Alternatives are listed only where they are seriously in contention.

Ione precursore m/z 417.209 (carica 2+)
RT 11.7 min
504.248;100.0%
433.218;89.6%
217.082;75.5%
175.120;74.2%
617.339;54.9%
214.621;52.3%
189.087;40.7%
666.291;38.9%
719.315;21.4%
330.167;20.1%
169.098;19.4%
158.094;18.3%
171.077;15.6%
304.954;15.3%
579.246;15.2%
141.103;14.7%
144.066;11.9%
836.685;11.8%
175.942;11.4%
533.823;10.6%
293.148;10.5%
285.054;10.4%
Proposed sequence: TDLAGGSGR, probability 0.99
Modified residues: none | Chemical formula: C32H56N12O14 | Monoisotopic mass: 832.4039 Da | Explained intensity: 65% | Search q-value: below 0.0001 | Protein: Uncharacterized protein Rv2581c (Rv2581c, P9WMW3) | Residues: 172-180 | Organism: Mycobacterium tuberculosis | Observed mass: 832.403 Da
Ion assignments:
504.25	y6
433.22	y5
217.08	b2
175.12	y1
617.34	y7
189.09	a2
330.17	b3
158.09	y1-NH3

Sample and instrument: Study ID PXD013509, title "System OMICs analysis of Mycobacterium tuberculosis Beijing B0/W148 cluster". The sample comes from Mycobacterium tuberculosis. Experimental condition: material: cells; medium: Middlebrook 7H9 with OADC; extract: whole-cell lysate, in-gel trypsin digest. Proteins were digested with trypsin. Analysis was carried out on Q Exactive.